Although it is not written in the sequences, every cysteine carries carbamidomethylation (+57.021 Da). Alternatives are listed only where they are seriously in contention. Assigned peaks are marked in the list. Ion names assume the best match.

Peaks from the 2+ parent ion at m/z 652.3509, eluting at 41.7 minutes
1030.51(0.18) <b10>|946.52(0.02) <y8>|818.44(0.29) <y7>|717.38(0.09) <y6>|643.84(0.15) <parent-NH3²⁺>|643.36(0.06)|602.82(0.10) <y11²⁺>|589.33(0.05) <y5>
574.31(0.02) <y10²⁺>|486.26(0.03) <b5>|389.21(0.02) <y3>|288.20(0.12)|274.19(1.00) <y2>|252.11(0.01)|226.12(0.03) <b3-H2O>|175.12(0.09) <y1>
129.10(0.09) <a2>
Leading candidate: VGSNKTQSIDVR
Assignment confidence: confident
Modified residues: none
Elemental formula: C53H94N18O20
Intensity explained: 92%
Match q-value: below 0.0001
Protein: Transcriptional regulator FleQ (fleQ, Q88ET0)
Residues: 270-281
Species: Pseudomonas putida
Observed mass: 1302.687 Da
Order not shown by the fragments: S3-N4, S8-I9

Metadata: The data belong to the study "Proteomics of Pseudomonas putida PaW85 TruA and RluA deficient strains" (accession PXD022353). Sample: Pseudomonas putida KT2440. Sample conditions: strain: PaW85 (KT2440 isogenic); material: whole cells; genotype: wild type; medium: M9 glucose + casamino acids; time: mid-log phase. The enzyme used for digestion was trypsin. Instrument = LTQ Orbitrap XL.